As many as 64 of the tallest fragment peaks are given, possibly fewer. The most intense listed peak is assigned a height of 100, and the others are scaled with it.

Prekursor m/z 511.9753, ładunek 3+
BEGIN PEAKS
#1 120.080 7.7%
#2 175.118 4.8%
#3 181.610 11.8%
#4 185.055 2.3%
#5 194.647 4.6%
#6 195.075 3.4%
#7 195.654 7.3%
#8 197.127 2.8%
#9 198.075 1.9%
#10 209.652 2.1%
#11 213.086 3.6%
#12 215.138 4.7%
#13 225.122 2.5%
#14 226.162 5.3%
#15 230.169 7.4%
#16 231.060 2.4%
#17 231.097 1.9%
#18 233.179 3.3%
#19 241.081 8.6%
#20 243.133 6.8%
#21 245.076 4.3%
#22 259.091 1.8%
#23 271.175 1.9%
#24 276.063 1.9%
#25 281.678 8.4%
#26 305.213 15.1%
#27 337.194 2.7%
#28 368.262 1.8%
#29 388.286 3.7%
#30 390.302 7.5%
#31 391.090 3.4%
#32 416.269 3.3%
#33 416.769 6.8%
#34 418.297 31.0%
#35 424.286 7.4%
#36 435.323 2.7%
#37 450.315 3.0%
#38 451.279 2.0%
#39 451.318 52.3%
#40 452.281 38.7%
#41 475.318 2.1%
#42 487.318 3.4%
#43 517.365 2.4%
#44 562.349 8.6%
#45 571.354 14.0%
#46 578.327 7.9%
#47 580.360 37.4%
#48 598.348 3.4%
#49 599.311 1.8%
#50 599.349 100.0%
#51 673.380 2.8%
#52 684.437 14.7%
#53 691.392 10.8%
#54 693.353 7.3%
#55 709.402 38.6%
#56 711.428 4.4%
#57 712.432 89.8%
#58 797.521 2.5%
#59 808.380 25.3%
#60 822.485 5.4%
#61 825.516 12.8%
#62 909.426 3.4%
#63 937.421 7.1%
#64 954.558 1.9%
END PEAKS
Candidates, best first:
* (tmtpro)-FFLIEEK(tmtpro)	0.98
Mods: a TMTpro tag on the N-terminus and a TMTpro tag on K7; Chemical formula: C62[13C]14H118N10[15N]4O18; Monoisotopic mass: 1532.9100 Da; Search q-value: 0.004; Protein: Transformation/transcription domain-associated protein (TRRAP, Q9Y4A5); Order taken from the database: none
Fragment ions: imm(F) 120.08 | internal IE-CO 215.14 | internal IE-H2O 225.12 | y1^2 226.16 | internal EE-CO 231.10 | internal EE-H2O 241.08 | internal IE 243.13 | internal EE 259.09 | y2-H2O^2 281.68 | cleaved tag 305.21 | a1 424.29 | y1 451.32 | b1 452.28 | y2-H2O 562.35 | a2 571.35 | y2 580.36 | b2 599.35 | a3 684.44 | y3-H2O 691.39 | y3 709.40 | b3 712.43 | a4 797.52 | y4 822.49 | b4 825.52 | b5 954.56

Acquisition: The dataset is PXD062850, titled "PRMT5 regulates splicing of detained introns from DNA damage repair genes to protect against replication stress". The sample is from Homo sapiens. Recorded for this sample: material: Merkel cell carcinoma cells. Proteins were digested with trypsin. MS/MS on Orbitrap Eclipse, fragmentation by HCD.